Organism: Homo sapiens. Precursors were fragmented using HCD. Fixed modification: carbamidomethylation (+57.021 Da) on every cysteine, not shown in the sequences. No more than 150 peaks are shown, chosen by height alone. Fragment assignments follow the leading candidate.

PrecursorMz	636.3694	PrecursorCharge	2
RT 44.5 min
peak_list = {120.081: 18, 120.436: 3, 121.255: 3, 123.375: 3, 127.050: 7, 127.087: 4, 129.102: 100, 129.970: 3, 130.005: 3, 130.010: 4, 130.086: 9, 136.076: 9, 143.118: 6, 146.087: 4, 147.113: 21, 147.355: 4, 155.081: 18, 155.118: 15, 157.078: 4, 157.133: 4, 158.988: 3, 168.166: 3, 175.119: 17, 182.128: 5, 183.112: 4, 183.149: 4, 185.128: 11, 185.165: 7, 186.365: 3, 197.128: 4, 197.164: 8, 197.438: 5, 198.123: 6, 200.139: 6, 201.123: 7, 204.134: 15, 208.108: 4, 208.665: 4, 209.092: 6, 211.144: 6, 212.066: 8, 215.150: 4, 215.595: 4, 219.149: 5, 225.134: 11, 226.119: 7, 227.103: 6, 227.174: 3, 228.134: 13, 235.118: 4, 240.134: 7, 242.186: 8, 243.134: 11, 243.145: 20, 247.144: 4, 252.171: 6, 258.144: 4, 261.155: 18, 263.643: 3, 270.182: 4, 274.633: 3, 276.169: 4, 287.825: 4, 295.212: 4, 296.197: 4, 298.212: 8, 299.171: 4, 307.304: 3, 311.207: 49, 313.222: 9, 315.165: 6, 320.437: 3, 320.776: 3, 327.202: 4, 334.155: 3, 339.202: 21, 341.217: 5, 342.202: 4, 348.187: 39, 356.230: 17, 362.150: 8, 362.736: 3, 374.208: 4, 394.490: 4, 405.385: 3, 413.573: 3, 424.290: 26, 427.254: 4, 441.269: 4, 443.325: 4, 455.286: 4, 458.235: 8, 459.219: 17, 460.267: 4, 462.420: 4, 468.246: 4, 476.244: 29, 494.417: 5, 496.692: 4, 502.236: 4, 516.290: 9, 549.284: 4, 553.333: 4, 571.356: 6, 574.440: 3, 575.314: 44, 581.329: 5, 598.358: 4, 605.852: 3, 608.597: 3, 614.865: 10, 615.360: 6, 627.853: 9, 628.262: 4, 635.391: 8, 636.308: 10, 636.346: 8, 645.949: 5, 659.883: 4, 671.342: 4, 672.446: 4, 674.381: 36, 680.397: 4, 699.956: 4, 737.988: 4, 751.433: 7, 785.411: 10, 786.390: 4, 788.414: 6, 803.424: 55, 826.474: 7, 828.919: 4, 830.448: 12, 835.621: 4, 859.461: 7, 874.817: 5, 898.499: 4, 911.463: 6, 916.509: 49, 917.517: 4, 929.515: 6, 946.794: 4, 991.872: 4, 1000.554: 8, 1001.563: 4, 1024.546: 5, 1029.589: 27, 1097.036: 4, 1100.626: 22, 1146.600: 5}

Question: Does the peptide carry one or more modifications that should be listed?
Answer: Affirmative: carbamylation on the N-terminus.

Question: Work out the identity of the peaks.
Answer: 147.11 y1, 204.13 y2, 261.16 y3, 348.19 y4, 476.24 y5, 575.31 y6, 674.38 y7, 803.42 y8, 916.51 y9, 1029.59 y10, 1100.63 y11, 243.15 b2, 356.23 b3, 598.36 b5, 129.10 y1-H2O, 130.09 y1-NH3, 458.24 y5-H2O, 459.22 y5-NH3, 785.41 y8-H2O, 786.39 y8-NH3, 898.50 y9-H2O, 225.13 b2-H2O, 226.12 b2-NH3, 339.20 b3-NH3, 581.33 b5-NH3, 680.40 b6-NH3, 215.15 a2, 627.85 precursor-NH3++, 157.13 int(AL-CO), 185.13 int(AL), 200.14 int(VQ-CO), 227.17 int(LL), 228.13 int(VQ), 243.13 int(LE), 298.21 int(ALL), 315.17 int(VQS), 327.20 int(VVQ), 342.20 int(LEV), 427.25 int(ALLE), 441.27 int(LEVV), 455.29 int(LLEV), 917.52 y9 13C

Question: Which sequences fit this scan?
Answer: (+43.01)-KALLEVVQSGGK (0.99)

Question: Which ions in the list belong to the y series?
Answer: y1, y2, y3, y4, y5, y6, y7, y8, y9, y10 and y11.

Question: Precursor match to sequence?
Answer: theoretical_mz=636.3695; error=-0.2 ppm.

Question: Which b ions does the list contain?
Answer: b2, b3 and b5.